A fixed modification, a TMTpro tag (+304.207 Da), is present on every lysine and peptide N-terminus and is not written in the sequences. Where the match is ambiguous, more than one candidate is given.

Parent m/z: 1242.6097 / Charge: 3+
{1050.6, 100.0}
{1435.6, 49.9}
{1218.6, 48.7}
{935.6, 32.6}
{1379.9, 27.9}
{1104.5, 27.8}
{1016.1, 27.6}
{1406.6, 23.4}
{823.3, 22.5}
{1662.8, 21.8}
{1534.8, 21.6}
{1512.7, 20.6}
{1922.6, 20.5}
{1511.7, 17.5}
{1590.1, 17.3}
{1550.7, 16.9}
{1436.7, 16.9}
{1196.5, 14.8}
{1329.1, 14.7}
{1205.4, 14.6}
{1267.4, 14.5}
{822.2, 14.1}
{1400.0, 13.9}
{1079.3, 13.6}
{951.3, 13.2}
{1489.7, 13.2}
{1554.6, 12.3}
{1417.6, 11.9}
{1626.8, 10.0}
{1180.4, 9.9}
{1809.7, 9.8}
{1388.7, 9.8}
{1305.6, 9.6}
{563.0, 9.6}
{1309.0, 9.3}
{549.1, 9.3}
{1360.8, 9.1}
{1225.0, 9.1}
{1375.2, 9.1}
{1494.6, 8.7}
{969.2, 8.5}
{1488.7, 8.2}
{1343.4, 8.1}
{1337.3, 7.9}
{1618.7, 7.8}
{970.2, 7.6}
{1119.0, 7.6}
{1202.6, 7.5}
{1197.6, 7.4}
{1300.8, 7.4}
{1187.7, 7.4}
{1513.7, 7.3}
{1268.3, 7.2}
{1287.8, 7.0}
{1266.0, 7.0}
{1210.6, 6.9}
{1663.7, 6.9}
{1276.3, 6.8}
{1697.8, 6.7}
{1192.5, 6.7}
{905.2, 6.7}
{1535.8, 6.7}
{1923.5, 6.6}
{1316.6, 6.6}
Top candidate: ATYATSDFTLLELNNAANPAFNLFW[Dioxidation]AGWDR
Assignment confidence: very low
Next best: ATYATSDFTLLELNNAANPAFNLFWAGW[Dioxidation]DR (very low)
Precursor neutral mass: 3724.807 Da
Peak annotations (first sequence): 822.2 -> y6 | 951.3 -> y7-18 | 969.2 -> y7 | 1050.6 -> b17^2 | 1196.5 -> y9 | 1197.6 -> y9 isotope | 1266.0 -> b21^2 | 1343.4 -> y10 | 1488.7 -> b11 | 1494.6 -> y12-17 | 1511.7 -> y12 | 1534.8 -> y27-18^2

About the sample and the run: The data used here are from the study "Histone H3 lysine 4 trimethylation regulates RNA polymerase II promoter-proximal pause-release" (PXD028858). The sample under study is from Mus musculus. Cell lysates immunoprecipitated with anti-RNAPII (8WG16) or IgG, on-bead trypsin/LysC digestion, TMTpro labelling, pooled, high-pH reversed-phase fractionation into 4 fractions plus unfractionated; nanoAcquity LC on Orbitrap Fusion Lumos. Sample details: strain: E14 embryonic stem cells, DPY30-mAID; material: cells; extract: immunoprecipitate; mixed conditions: vehicle (DMSO) 0 h and auxin 8 h; anti-RNA polymerase II and IgG control pull-downs. Protease: trypsin. The fragmentation method was CID, and the measurements were made on Orbitrap Fusion Lumos. Fragment masses are of low resolution, good to about 0.5 m/z.